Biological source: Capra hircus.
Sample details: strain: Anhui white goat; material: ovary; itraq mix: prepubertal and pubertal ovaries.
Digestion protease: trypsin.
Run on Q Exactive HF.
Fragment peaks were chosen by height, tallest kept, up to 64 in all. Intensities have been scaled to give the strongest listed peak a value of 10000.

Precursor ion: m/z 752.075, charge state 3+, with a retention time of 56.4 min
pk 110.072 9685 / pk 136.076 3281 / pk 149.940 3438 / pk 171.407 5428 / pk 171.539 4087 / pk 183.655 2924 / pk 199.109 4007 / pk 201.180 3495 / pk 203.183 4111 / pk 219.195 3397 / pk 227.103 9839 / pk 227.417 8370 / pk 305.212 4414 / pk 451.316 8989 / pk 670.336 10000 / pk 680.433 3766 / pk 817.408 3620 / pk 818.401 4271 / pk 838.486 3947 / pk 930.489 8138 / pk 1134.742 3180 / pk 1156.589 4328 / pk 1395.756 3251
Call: (+304.21)-SYDFLPEFLASTQK(+304.21)
Posterior probability: 0.99
Modified residues: an iTRAQ 8-plex tag on the N-terminus and an iTRAQ 8-plex tag on K14
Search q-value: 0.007
Measured neutral mass: 2253.203 Da
Peak assignments:
pk 110.072 9685 ? / pk 136.076 3281 imm(Y) / pk 149.940 3438 ? / pk 171.407 5428 ? / pk 171.539 4087 ? / pk 183.655 2924 ? / pk 199.109 4007 ? / pk 201.180 3495 ? / pk 203.183 4111 ? / pk 219.195 3397 ? / pk 227.103 9839 ? / pk 227.417 8370 ? / pk 305.212 4414 intact tag / pk 451.316 8989 y1 / pk 670.336 10000 b3 / pk 680.433 3766 y3 / pk 817.408 3620 b4 / pk 818.401 4271 ? / pk 838.486 3947 y5 / pk 930.489 8138 b5 / pk 1134.742 3180 ? / pk 1156.589 4328 b7 / pk 1395.756 3251 ?